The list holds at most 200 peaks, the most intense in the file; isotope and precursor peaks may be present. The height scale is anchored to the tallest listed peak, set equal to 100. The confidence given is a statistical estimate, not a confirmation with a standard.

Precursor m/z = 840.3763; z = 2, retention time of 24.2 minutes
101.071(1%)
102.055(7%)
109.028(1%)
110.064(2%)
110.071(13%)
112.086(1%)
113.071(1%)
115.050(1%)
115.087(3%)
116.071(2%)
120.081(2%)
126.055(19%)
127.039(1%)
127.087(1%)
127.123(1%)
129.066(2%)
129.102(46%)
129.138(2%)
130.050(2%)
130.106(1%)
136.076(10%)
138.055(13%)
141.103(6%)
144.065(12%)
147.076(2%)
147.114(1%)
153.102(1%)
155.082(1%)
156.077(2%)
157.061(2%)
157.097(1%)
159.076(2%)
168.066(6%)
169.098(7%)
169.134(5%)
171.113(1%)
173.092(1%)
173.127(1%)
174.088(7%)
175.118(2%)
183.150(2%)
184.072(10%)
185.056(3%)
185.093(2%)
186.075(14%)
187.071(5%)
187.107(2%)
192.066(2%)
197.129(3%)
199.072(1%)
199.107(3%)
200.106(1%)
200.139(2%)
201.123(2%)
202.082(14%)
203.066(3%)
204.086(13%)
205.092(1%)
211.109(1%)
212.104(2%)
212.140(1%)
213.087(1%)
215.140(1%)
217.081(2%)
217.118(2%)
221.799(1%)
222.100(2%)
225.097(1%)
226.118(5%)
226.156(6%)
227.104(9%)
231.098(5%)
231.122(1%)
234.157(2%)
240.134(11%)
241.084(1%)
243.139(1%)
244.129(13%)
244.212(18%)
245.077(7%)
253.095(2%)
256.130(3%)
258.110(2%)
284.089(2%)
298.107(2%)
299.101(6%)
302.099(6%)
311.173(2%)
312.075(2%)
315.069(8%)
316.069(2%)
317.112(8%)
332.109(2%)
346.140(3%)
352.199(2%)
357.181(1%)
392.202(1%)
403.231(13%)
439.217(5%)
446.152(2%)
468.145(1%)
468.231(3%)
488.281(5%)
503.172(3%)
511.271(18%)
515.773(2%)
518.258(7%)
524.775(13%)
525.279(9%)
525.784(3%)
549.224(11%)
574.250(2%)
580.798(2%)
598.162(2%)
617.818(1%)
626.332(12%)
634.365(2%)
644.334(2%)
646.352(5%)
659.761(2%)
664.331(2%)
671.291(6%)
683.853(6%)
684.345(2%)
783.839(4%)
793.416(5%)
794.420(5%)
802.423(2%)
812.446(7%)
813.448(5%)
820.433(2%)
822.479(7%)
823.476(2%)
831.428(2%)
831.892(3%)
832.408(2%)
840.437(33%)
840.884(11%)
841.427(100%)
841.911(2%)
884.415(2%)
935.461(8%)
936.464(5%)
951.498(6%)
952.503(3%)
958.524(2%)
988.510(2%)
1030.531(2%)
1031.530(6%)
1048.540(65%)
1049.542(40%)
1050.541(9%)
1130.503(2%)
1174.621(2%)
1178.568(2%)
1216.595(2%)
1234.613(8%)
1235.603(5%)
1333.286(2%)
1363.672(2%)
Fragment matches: 403.231 y3 +RDI, 518.258 y4 +D, 646.352 y5 +K, 793.416 y6 +F, 951.498 y8 +GT, 1048.540 y9 +P, 524.775 y9^2+, 1234.613 y11 +GE, 617.818 y11^2+, 1363.672 y12 +E, 202.082 b2 +NS, 317.112 b3 +D, 446.152 b4 +E, 503.172 b5 +G, 439.217 y7-NH3^2+, 1030.531 y9-H2O, 1031.530 y9-NH3, 515.773 y9-H2O^2+, 1216.595 y11-H2O, 184.072 b2-H2O, 185.056 b2-NH3, 299.101 b3-H2O, 174.088 a2, 256.130 internal-PGT, 284.089 internal-DEG-H2O, 302.099 internal-DEG, 332.109 internal-SDE, 102.055 imm E, 112.086 imm R-NH3, 120.081 imm F, 525.279 y9^2+ 13C, 525.784 y9^2+ 13C2, 794.420 y6 13C, 952.503 y8 13C, 1049.542 y9 13C, 1050.541 y9 13C2
Call: NSDEGEPGTFKDRDI
ID confidence: 99%
Modifications: none; Theoretical neutral mass: 1678.7435 Da; Intensity explained: 31%; Backbone bonds with an ion: 10 of 14; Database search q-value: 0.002; Source protein: NADH dehydrogenase [ubiquinone] flavoprotein 1, mitochondrial (LOC103517927, A0A1S3DHN8); Position in protein: 88-102; Taxon: Diaphorina citri

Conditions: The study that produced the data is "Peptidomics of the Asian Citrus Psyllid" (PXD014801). Sample: Diaphorina citri. No enzymatic digestion preceded the measurement of these peptides. Spectrometer: Orbitrap Fusion Lumos.